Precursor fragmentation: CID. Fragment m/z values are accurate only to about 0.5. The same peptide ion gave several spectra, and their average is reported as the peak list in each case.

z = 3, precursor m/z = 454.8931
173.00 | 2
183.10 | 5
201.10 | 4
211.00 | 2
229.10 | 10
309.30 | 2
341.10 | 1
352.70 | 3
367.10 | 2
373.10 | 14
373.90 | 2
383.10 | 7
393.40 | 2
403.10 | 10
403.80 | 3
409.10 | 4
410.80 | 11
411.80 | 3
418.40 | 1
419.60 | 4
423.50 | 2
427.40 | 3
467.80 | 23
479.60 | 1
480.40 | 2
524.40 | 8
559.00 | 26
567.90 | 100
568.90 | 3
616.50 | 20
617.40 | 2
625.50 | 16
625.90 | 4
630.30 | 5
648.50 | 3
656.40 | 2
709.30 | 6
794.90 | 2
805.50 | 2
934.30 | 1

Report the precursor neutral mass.
The m/z less the proton mass (1.00728), all multiplied by 3, is 1361.657 Da.

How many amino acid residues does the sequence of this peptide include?
12 residues long.

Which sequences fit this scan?
LDSLETSHAFSR (confidence 99%)

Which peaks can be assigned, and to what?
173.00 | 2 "unassigned"
183.10 | 5 "unassigned"
201.10 | 4 "a2+"
211.00 | 2 "unassigned"
229.10 | 10 "b2+"
309.30 | 2 "y5++"
341.10 | 1 "unassigned"
352.70 | 3 "y6++"
367.10 | 2 "unassigned"
373.10 | 14 "unassigned"
373.90 | 2 "unassigned"
383.10 | 7 "unassigned"
393.40 | 2 "unassigned"
403.10 | 10 "y7++"
403.80 | 3 "unassigned"
409.10 | 4 "y3+"
410.80 | 11 "unassigned"
411.80 | 3 "unassigned"
418.40 | 1 "unassigned"
419.60 | 4 "unassigned"
423.50 | 2 "unassigned"
427.40 | 3 "unassigned"
467.80 | 23 "y8++"
479.60 | 1 "unassigned"
480.40 | 2 "unassigned"
524.40 | 8 "y9++"
559.00 | 26 "y10-H2O++"
567.90 | 100 "y10++"
568.90 | 3 "unassigned"
616.50 | 20 "y11-H2O++"
617.40 | 2 "unassigned"
625.50 | 16 "y11++"
625.90 | 4 "unassigned"
630.30 | 5 "unassigned"
648.50 | 3 "unassigned"
656.40 | 2 "unassigned"
709.30 | 6 "unassigned"
794.90 | 2 "unassigned"
805.50 | 2 "unassigned"
934.30 | 1 "unassigned"